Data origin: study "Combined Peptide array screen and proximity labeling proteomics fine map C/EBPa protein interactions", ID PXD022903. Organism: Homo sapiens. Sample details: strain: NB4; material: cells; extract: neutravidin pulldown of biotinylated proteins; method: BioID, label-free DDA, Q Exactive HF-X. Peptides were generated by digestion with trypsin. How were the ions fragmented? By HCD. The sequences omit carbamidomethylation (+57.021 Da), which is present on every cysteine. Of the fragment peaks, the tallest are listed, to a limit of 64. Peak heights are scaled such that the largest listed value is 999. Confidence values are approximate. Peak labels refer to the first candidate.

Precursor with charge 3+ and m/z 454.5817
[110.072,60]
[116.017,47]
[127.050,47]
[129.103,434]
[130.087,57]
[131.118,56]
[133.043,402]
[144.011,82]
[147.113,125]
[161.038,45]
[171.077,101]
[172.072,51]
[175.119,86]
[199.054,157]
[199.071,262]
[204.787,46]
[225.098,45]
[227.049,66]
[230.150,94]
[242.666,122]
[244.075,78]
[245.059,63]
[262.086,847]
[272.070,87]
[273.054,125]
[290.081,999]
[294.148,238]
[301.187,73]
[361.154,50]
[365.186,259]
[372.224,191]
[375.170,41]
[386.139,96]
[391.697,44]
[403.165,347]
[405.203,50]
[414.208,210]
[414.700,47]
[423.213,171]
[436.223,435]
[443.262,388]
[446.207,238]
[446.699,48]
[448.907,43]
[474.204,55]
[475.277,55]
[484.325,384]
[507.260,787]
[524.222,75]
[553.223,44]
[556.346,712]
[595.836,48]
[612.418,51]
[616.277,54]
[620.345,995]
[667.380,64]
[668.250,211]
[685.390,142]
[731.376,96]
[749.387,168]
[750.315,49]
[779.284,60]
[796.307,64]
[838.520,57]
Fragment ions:
  484.325 y4
  242.666 y4²⁺
  175.119 y1
  524.222 b5
  110.072 H immonium
  838.520 y7
  475.277 y8-NH3²⁺
  172.072 b2
  612.418 y5
  750.315 b7
  595.836 y10²⁺
  448.907 p-NH3³⁺
Sequences that fit:
1. GNSHQPEKPLVR (prob. 0.65)
2. other (prob. 0.35)
Observed mass: 1360.723 Da